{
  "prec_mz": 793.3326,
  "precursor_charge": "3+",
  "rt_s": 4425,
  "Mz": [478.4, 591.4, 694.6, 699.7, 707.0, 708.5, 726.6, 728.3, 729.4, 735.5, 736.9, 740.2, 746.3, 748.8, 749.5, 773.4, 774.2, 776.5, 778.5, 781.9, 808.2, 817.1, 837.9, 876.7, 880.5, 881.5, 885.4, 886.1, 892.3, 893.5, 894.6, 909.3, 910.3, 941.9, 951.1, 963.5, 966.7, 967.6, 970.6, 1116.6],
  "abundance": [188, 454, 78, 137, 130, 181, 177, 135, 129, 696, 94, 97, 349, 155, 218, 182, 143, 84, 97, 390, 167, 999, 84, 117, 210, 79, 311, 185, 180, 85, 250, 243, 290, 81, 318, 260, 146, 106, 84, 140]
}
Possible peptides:
1. GWDSNWYGGNDYGDSLLEDSK (confidence 90%)
Mods: none
Molecular formula: C104H140N26O39
Theoretical neutral mass: 2376.9771 Da
Explained intensity: 64%
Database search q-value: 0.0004
Protein match: Small ribosomal subunit protein uS3 (rpsC, Q8A482)
Position in protein: 17-37
Taxon: Bacteroides thetaiotaomicron
Precursor neutral mass: 2376.976 Da
Stretches of unproven order: G1-N5, G9-Y12, D14-S15, E18-S20
Labelled peaks:
ion	m/z
y15²⁺	817.1
y14²⁺	735.5
y5	591.4
b6	746.3
b17²⁺	951.1
b16-H2O²⁺	885.4
y16²⁺	910.3
y9	963.5
b16²⁺	894.6
b7	909.3
y4	478.4
y7-H2O	773.4
b12²⁺	708.5
b7-NH3	892.3
b20²⁺	1116.6
y13²⁺	707.0
b13²⁺	736.9
b7-NH3 iso1	893.5
b15²⁺	837.9

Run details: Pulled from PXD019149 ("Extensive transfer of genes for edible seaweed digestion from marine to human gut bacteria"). Sample from Bacteroides thetaiotaomicron. Protein cleavage by trypsin. Run on LTQ Orbitrap Classic, fragmented with CID. Fragments were measured at unit resolution, so match them within 0.5 m/z.